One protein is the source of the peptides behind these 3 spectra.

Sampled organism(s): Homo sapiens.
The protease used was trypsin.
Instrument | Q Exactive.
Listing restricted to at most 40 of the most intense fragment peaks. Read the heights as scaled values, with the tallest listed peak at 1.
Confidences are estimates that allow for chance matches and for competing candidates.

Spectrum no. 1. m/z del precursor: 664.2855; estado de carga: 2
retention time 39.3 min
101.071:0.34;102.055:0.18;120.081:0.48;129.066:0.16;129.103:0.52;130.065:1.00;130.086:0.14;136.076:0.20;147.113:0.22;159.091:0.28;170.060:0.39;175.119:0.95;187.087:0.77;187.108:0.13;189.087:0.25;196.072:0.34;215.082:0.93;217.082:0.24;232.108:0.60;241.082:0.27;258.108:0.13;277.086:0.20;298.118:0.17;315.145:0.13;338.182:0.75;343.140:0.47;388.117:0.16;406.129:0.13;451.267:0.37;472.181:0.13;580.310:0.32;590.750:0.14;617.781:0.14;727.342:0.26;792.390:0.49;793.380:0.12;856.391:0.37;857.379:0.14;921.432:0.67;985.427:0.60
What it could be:
- (fo)-WQEEM(ox)ELYR [0.90]
Fragment assignments:
101.071:0.34 = imm(Q);102.055:0.18 = imm(E);120.081:0.48 = unassigned;129.066:0.16 = unassigned;129.103:0.52 = unassigned;130.065:1.00 = unassigned;130.086:0.14 = unassigned;136.076:0.20 = imm(Y);147.113:0.22 = unassigned;159.091:0.28 = imm(W);170.060:0.39 = unassigned;175.119:0.95 = y1;187.087:0.77 = a1;187.108:0.13 = unassigned;189.087:0.25 = unassigned;196.072:0.34 = unassigned;215.082:0.93 = b1;217.082:0.24 = unassigned;232.108:0.60 = unassigned;241.082:0.27 = unassigned;258.108:0.13 = int(QE);277.086:0.20 = int(EM(ox));298.118:0.17 = unassigned;315.145:0.13 = a2;338.182:0.75 = y2;343.140:0.47 = b2;388.117:0.16 = int(EEM(ox)-H2O);406.129:0.13 = int(EEM(ox));451.267:0.37 = y3;472.181:0.13 = b3;580.310:0.32 = y4;590.750:0.14 = unassigned;617.781:0.14 = unassigned;727.342:0.26 = y5;792.390:0.49 = y6-CH4SO;793.380:0.12 = unassigned;856.391:0.37 = y6;857.379:0.14 = unassigned;921.432:0.67 = y7-CH4SO;985.427:0.60 = y7

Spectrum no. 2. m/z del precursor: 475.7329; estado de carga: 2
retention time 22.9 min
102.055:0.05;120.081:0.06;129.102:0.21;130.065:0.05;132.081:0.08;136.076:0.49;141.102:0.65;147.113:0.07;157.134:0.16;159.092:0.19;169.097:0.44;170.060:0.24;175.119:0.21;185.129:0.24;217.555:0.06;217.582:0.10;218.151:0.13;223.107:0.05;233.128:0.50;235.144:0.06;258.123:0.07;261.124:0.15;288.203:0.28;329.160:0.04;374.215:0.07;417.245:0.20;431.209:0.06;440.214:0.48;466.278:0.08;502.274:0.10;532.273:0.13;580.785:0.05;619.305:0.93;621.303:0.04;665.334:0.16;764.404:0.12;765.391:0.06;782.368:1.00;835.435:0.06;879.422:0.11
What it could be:
- APYSDELR [0.99]
Fragment assignments:
102.055:0.05 = imm(E);120.081:0.06 = unassigned;129.102:0.21 = unassigned;130.065:0.05 = unassigned;132.081:0.08 = unassigned;136.076:0.49 = imm(Y);141.102:0.65 = a2;147.113:0.07 = unassigned;157.134:0.16 = unassigned;159.092:0.19 = unassigned;169.097:0.44 = b2;170.060:0.24 = unassigned;175.119:0.21 = y1;185.129:0.24 = unassigned;217.555:0.06 = unassigned;217.582:0.10 = unassigned;218.151:0.13 = unassigned;223.107:0.05 = unassigned;233.128:0.50 = int(PY-CO);235.144:0.06 = unassigned;258.123:0.07 = unassigned;261.124:0.15 = int(PY);288.203:0.28 = y2;329.160:0.04 = unassigned;374.215:0.07 = unassigned;417.245:0.20 = y3;431.209:0.06 = y7-H2O++;440.214:0.48 = y7++;466.278:0.08 = unassigned;502.274:0.10 = unassigned;532.273:0.13 = y4;580.785:0.05 = unassigned;619.305:0.93 = y5;621.303:0.04 = unassigned;665.334:0.16 = unassigned;764.404:0.12 = unassigned;765.391:0.06 = unassigned;782.368:1.00 = y6;835.435:0.06 = unassigned;879.422:0.11 = y7

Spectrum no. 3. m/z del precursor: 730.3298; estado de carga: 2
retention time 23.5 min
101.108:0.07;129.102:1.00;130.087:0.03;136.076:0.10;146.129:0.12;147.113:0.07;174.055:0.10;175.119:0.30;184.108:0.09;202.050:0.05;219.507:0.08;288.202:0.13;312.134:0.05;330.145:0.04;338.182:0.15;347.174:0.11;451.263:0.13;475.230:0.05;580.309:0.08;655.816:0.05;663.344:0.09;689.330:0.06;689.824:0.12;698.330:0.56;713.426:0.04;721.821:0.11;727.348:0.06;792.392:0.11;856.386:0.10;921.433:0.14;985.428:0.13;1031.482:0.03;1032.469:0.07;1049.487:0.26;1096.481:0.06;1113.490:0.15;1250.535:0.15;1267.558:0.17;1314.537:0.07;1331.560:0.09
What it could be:
- KW(diox)QEEM(ox)ELYR [0.90]
Fragment assignments:
101.108:0.07 = a1;129.102:1.00 = unassigned;130.087:0.03 = unassigned;136.076:0.10 = imm(Y);146.129:0.12 = unassigned;147.113:0.07 = unassigned;174.055:0.10 = unassigned;175.119:0.30 = y1;184.108:0.09 = unassigned;202.050:0.05 = unassigned;219.507:0.08 = unassigned;288.202:0.13 = unassigned;312.134:0.05 = unassigned;330.145:0.04 = b2-NH3;338.182:0.15 = y2;347.174:0.11 = b2;451.263:0.13 = y3;475.230:0.05 = b3;580.309:0.08 = y4;655.816:0.05 = unassigned;663.344:0.09 = y5-CH4SO;689.330:0.06 = unassigned;689.824:0.12 = unassigned;698.330:0.56 = p-CH4SO++;713.426:0.04 = unassigned;721.821:0.11 = p-NH3++;727.348:0.06 = y5;792.392:0.11 = y6-CH4SO;856.386:0.10 = y6;921.433:0.14 = y7-CH4SO;985.428:0.13 = y7;1031.482:0.03 = unassigned;1032.469:0.07 = unassigned;1049.487:0.26 = y8-CH4SO;1096.481:0.06 = unassigned;1113.490:0.15 = y8;1250.535:0.15 = unassigned;1267.558:0.17 = y9-CH4SO;1314.537:0.07 = y9-NH3;1331.560:0.09 = y9

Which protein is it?
Apolipoprotein A-I (APOA1, P02647).

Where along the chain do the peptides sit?
KWQEEMELYR (131-140), WQEEMELYR (132-140), APYSDELR (188-195).

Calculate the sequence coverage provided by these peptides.
Together they cover 18 out of 267 residues (7%).